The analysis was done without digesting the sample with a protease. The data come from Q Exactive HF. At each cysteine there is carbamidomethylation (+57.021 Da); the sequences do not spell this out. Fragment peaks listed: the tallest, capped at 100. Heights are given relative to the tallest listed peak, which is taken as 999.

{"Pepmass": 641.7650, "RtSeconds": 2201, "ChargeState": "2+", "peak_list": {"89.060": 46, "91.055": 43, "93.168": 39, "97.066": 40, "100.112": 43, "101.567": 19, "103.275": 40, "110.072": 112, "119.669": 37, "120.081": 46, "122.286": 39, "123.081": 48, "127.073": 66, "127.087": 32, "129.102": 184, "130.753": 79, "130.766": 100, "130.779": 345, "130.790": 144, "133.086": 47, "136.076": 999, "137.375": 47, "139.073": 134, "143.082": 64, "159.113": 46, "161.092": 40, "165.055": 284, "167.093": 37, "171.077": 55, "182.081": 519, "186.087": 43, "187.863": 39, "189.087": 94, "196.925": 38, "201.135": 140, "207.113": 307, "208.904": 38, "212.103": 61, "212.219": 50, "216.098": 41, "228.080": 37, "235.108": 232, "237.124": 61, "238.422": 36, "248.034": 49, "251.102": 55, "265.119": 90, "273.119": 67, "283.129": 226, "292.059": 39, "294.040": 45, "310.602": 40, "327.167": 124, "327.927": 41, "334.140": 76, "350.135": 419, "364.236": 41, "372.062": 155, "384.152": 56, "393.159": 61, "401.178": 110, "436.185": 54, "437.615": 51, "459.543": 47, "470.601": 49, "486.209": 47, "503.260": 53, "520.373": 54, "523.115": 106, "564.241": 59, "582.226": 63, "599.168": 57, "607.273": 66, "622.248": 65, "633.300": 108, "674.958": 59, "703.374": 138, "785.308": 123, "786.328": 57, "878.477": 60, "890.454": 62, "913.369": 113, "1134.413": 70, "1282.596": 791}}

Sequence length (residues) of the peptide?
Residues: 11.

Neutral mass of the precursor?
The value is 1281.515 Da, the product of (m/z − 1.00728) and 2.

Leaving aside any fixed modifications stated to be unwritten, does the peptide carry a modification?
No, there is none to report.

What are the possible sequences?
YADYSGQQSTY
Assignment confidence: 99%

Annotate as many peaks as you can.
182.081: y(1) | 283.129: y(2) | 235.108: b(2) | 350.135: b(3) | 785.308: b(7) | 913.369: b(8) | 265.119: y(2)-H2O | 582.226: b(5)-H2O | 207.113: a(2) | 273.119: internal SGQ | 401.178: internal SGQQ | 436.185: internal YSGQ | 136.076: imm Y

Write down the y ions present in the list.
y1 and y2.

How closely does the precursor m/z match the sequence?
The deviation from the calculated m/z of 641.7648 is +0.4 ppm.

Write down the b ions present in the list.
b2, b3, b7 and b8.